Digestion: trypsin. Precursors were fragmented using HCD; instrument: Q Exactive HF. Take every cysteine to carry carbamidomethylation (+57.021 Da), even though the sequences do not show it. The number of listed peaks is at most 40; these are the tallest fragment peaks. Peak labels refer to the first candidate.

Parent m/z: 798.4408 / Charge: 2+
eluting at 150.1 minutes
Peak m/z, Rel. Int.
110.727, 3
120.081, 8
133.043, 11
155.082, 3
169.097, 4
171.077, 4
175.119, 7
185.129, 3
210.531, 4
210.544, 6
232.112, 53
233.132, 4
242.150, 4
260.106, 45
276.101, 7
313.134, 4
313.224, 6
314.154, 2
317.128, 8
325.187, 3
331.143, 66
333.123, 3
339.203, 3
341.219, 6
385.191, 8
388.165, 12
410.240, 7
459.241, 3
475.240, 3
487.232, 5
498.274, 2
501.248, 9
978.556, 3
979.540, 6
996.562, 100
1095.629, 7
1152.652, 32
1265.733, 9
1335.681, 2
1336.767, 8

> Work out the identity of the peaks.
133.043 = a1, 175.119 = y1, 185.129 = internal-AI, 232.112 = a2, 242.150 = internal-AIG, 260.106 = b2, 313.134 = b3-H2O, 331.143 = b3, 341.219 = internal-IIN, 475.240 = y3, 501.248 = b5, 978.556 = y8-H2O, 979.540 = y8-NH3, 996.562 = y8, 1095.629 = y9, 1152.652 = y10, 1265.733 = y11, 1336.767 = y12

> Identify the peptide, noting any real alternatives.
CVAIGVPTPIINWR
Confidence: very strong

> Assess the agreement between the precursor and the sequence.
Calculated m/z: 798.4400; error: +1.1 ppm.

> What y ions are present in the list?
y1, y3, y8, y9, y10, y11 and y12.

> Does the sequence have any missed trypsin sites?
Missed cleavages: none.

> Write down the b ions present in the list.
b2, b3 and b5.